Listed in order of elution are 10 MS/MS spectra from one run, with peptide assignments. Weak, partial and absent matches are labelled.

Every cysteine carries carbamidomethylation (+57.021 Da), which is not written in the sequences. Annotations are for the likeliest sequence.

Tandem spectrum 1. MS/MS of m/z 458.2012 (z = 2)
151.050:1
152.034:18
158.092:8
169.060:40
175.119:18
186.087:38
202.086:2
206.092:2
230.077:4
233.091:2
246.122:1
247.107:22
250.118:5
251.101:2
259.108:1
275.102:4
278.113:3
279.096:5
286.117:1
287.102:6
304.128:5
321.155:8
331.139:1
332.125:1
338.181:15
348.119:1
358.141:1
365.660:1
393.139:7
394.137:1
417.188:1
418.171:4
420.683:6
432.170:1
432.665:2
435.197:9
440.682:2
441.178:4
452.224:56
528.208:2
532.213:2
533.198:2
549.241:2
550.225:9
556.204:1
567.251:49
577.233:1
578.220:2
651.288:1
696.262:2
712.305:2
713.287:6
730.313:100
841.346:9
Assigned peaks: 175.119 = y1, 338.181 = y2, 452.224 = y3, 567.251 = y4, 730.313 = y5, 365.660 = y5^2, 186.087 = b2, 578.220 = b5, 435.197 = y3-NH3, 549.241 = y4-H2O, 550.225 = y4-NH3, 712.305 = y5-H2O, 713.287 = y5-NH3, 841.346 = y6-NH3, 420.683 = y6-H2O^2, 169.060 = b2-NH3, 331.139 = b3-H2O, 332.125 = b3-NH3, 158.092 = a2, 321.155 = a3, 230.077 = int DN, 250.118 = int NY-CO, 251.101 = int YD-CO, 278.113 = int NY, 279.096 = int YD, 393.139 = int YDN, 556.204 = int YDNY
Top hit: GQYDNYR, probability 99%

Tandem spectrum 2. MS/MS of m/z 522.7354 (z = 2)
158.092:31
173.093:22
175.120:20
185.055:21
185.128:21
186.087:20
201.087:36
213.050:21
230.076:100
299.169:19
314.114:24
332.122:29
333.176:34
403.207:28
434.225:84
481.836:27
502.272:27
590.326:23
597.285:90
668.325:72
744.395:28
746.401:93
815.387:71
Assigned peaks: 333.176 = y3, 434.225 = y4, 597.285 = y5, 668.325 = y6, 815.387 = y7, 230.076 = b2, 213.050 = b2-NH3
Top hit: DNFAYTGEK, probability 99%

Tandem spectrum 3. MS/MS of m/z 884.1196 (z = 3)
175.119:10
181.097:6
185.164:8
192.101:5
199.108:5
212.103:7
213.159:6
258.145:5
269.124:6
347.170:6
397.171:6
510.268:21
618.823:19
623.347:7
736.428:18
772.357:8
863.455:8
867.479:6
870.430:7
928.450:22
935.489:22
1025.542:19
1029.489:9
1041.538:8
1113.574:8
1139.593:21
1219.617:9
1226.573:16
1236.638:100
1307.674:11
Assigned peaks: 175.119 = y1, 510.268 = y4, 623.347 = y5, 736.428 = y6, 867.479 = y7, 1025.542 = y9, 1139.593 = y10, 1236.638 = y11, 618.823 = y11^2, 1307.674 = y12, 1219.617 = y23^2, 213.159 = b2, 1029.489 = b10-NH3, 1226.573 = b12-H2O, 185.164 = a2, 181.097 = int PT-H2O, 199.108 = int PT, 212.103 = int PN, 269.124 = int PNG
Top hit: VLSNTTLDDSPTVAPNGTMLIYATR, probability 90%

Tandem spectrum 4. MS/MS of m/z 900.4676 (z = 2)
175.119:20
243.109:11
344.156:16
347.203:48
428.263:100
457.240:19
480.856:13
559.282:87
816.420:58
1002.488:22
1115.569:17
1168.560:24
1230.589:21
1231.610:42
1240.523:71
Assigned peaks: 175.119 = y1, 428.263 = y4, 816.420 = y8, 1002.488 = y9, 1115.569 = y10, 1230.589 = y11, 457.240 = b5, 243.109 = int GGQ, 344.156 = int TGGQ
Top hit: LTGGQIDLWATTDPVGR, probability 90%

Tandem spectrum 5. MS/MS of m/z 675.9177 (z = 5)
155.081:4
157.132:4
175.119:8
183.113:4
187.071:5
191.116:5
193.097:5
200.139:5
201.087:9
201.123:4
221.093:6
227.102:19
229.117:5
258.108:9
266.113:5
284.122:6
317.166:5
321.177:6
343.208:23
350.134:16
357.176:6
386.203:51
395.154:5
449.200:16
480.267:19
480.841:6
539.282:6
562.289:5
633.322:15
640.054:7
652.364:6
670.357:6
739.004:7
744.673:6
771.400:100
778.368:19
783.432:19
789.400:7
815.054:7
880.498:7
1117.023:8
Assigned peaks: 175.119 = y1, 343.208 = y3, 480.267 = y4, 771.400 = y7, 386.203 = y7^2, 744.673 = y19^3, 562.289 = b5, 633.322 = b6, 155.081 = int GP, 187.071 = int EG, 193.097 = int GY-CO, 201.087 = int AE, 201.123 = int EV-CO, 221.093 = int GY, 227.102 = int PE, 229.117 = int EV, 258.108 = int AEG, 266.113 = int EGP-H2O, 284.122 = int EGP, 350.134 = int GYE, 357.176 = int VAEG, 449.200 = int GYEV
Top hit: IGYEVAEGPEVEDDYHNFEALNIPGHHPAR, probability 60%; alternatively something else, probability 40%

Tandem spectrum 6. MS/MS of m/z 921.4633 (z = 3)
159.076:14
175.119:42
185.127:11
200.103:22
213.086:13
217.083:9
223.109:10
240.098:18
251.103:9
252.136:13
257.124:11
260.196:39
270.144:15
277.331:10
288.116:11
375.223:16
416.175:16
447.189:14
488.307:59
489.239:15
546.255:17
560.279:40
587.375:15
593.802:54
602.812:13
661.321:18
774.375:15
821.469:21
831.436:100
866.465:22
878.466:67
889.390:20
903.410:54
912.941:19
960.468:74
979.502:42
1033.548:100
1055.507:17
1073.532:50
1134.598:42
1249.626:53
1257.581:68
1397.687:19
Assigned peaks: 260.196 = y2, 375.223 = y3, 488.307 = y4, 587.375 = y5, 821.469 = y7, 1033.548 = y9, 1134.598 = y10, 1249.626 = y11, 889.390 = b10, 270.144 = b3-H2O, 1055.507 = b12-H2O, 288.116 = int SAE, 447.189 = int PDYA, 546.255 = int PDYAV
Top hit: VSTAGSAEEGLALAQQDTPDYAVLDLK, probability 90%

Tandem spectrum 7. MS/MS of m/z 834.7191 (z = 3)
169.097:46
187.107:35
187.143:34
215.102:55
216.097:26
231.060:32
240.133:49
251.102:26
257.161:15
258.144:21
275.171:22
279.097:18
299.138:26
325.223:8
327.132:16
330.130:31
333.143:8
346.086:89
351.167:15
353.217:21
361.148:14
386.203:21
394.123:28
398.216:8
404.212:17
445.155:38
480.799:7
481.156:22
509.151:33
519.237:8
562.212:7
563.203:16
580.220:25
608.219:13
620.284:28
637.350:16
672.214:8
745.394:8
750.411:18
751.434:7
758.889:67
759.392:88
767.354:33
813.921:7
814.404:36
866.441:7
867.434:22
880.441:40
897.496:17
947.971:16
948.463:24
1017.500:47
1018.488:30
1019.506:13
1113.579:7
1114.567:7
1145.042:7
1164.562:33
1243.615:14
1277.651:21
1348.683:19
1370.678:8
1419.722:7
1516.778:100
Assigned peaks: 275.171 = y2, 404.212 = y3, 519.237 = y4, 620.284 = y5, 767.354 = y6, 880.441 = y7, 1017.500 = y8, 1164.562 = y9, 1277.651 = y10, 1348.683 = y11, 1419.722 = y12, 1516.778 = y13, 758.889 = y13^2, 866.441 = y15^2, 947.971 = y16^2, 215.102 = b2, 330.130 = b3, 445.155 = b4, 608.219 = b5, 257.161 = y2-H2O, 258.144 = y2-NH3, 386.203 = y3-H2O, 813.921 = y14-H2O^2, 814.404 = y14-NH3^2, 187.107 = a2, 580.220 = a5, 169.097 = int PA, 216.097 = int SQ, 231.060 = int DD, 240.133 = int PAA, 251.102 = int YS, 279.097 = int DY, 299.138 = int YY-CO, 327.132 = int YY, 346.086 = int DDD, 353.217 = int PAAL, 394.123 = int DDY, 398.216 = int LFH, 509.151 = int DDDY, 759.392 = y13^2 isotope
Top hit: VDDDYYSQPAALFHLFTDEQK, probability 99%

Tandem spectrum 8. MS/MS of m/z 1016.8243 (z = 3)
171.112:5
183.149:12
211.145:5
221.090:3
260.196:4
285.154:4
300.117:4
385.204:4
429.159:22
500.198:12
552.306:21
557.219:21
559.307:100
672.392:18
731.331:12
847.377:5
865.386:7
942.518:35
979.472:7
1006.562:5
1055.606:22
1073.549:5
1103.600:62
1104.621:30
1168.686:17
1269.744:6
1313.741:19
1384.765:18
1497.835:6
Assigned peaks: 260.196 = y2, 1006.562 = y9, 1103.600 = y10, 552.306 = y10^2, 1313.741 = y12, 429.159 = b4, 500.198 = b5, 557.219 = b6, 285.154 = int GIGG
Top hit: [-17.0265]-QTTDAGFGQSTCVGIGGDPIPGSNFIDILK, probability 60%; alternatively something else, probability 40%
Likely interfering peptide: LGYDSLDTLIGNVIPDSIK [z=2] - 171.112 = b2, 559.307 = y5, 672.392 = y6, 865.386 = b8, 942.518 = y9, 1055.606 = y10, 1168.686 = y11, 1269.744 = y12, 1384.765 = y13

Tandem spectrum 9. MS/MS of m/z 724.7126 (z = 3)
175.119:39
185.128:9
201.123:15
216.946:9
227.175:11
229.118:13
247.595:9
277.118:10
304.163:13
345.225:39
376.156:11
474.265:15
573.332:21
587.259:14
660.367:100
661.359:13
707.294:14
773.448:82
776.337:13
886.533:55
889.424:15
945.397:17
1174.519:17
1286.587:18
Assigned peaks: 175.119 = y1, 345.225 = y3, 474.265 = y4, 573.332 = y5, 660.367 = y6, 773.448 = y7, 886.533 = y8, 376.156 = b3, 945.397 = b9, 1286.587 = b12, 201.123 = int LS, 227.175 = int LL, 229.118 = int DL
Top hit: M[+15.9949]DLGPASQEVELLLSVEGIR, probability 90%

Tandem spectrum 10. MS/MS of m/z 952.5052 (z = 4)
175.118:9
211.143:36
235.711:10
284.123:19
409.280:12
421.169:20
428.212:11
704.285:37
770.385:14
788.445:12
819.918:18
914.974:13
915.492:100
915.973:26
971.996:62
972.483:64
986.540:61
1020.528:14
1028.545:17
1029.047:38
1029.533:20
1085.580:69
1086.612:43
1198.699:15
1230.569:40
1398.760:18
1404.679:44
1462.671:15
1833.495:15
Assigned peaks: 175.118 = y1, 915.492 = y8, 986.540 = y9, 1198.699 = y11, 1398.760 = y13, 914.974 = y19^2, 971.996 = y20^2, 1028.545 = y21^2, 421.169 = b4, 704.285 = b7, 1230.569 = b12, 770.385 = b15^2, 819.918 = b16^2, 211.143 = int PL, 284.123 = int ADP, 409.280 = int VPLV, 428.212 = int PSDK, 1029.047 = y21^2 isotope
Top hit: FSADPADPSDKVPLVVLINGGSASAAEIVAGALQDQKR, probability 90%

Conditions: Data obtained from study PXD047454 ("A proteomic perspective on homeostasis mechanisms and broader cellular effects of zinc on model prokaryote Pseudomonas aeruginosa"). The material is from Pseudomonas aeruginosa PAO1. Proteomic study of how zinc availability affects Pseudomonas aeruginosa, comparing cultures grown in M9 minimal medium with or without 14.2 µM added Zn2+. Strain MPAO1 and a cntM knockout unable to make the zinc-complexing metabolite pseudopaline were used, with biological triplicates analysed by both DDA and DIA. Cell pellets lysed in HEPES/SDS, benzonase, DTT/iodoacetamide, magnetic bead (SP3-like) clean-up, trypsin digestion; C18 nanoLC 240-min gradient on Q Exactive, DDA top10 and DIA 24 m/z windows. Sample conditions: material: cells; medium: M9 minimal medium; time: 16 h (mid-log phase). Proteolytic enzyme: trypsin. The experiment used Q Exactive as its mass spectrometer.